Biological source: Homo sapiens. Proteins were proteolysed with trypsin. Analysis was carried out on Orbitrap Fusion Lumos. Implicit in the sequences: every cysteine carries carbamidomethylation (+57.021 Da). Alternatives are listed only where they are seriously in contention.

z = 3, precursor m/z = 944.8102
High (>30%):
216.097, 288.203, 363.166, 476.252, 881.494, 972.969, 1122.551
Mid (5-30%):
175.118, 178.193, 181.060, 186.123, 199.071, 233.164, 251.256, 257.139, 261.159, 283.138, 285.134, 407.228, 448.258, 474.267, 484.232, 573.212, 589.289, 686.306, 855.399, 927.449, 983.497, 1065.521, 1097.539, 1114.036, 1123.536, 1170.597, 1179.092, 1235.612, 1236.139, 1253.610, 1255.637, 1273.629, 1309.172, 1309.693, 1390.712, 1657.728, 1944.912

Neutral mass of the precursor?
Using (m/z − 1.00728) × 3, the mass is 2831.409 Da.

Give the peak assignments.
y1 +R	175.118
y2 +I	288.203
y4 +AD	474.267
y5 +D	589.289
y7 +HE	855.399
y8 +K	983.497
y9 +N	1097.539
y11 +GV	1253.610
y16	1944.912
y16++	972.969
y18++ +GK	1065.521
y20++ +IN	1179.092
y21++ +L	1235.612
y22++ +F	1309.172
b2 +SQ	216.097
b3 +F	363.166
b4 +L	476.252
b19++	1122.551
y20-NH3++	1170.597
b2-NH3	199.071
b19-NH3++	1114.036
a4	448.258
internal GK	186.123
internal FL-CO	233.164
internal FH-CO	257.139
internal FL	261.159
internal FH	285.134

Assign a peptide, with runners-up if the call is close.
1. SQFLINGKPFYFHGVNKHEDADIR, 0.99

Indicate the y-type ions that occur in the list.
y1, y2, y4, y5, y7, y8, y9, y11, y16, y18, y20, y21 and y22.

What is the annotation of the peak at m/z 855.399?
What appears at m/z 855.399 is y7, namely the last 7 residues (HEDADIR), charge 1+.

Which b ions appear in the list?
b2, b3, b4 and b19.

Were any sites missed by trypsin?
The number of missed sites is 1: after K17.